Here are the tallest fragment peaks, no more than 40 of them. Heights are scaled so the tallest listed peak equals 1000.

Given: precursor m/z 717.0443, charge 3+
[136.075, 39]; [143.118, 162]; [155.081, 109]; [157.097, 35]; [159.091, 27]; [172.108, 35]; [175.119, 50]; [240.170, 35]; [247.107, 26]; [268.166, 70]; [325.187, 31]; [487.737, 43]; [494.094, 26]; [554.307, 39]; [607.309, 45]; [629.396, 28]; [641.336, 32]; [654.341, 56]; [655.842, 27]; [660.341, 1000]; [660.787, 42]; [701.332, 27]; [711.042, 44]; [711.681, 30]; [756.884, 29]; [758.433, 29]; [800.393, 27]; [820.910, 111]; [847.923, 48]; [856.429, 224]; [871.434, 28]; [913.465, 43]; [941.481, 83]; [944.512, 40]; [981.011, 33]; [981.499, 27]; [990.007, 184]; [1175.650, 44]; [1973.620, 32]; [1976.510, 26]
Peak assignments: a2 = 143.12, int(PG) = 155.08, y1 = 175.12, a3 = 240.17, b3 = 268.17, b4 = 325.19, y6 = 554.31, y7 = 641.34, y22^3+ = 660.34, prec-H2O^3+ = 711.04, y16^2+ = 756.88, y18^2+ = 820.91, y19-NH3^2+ = 847.92, y19^2+ = 856.43, y21^2+ = 941.48, y22-H2O^2+ = 981.01, y22-NH3^2+ = 981.50, y22^2+ = 990.01, y13 = 1175.65
Putative IDs:
1. GLPGIAGALGEPGPLGISGPPGAR with a calcium ion in place of two protons (+37.947 Da) (unlocalised) (weak)
Neutral mass: 2148.111 Da

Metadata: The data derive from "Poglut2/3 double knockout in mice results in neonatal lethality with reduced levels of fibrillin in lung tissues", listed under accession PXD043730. organism=Mus musculus. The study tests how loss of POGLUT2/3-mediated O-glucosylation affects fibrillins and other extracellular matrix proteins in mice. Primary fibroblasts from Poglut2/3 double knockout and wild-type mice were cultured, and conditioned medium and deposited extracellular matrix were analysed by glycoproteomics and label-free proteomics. Enzymatic digestion was performed using trypsin. MS/MS on Q Exactive, fragmentation by HCD.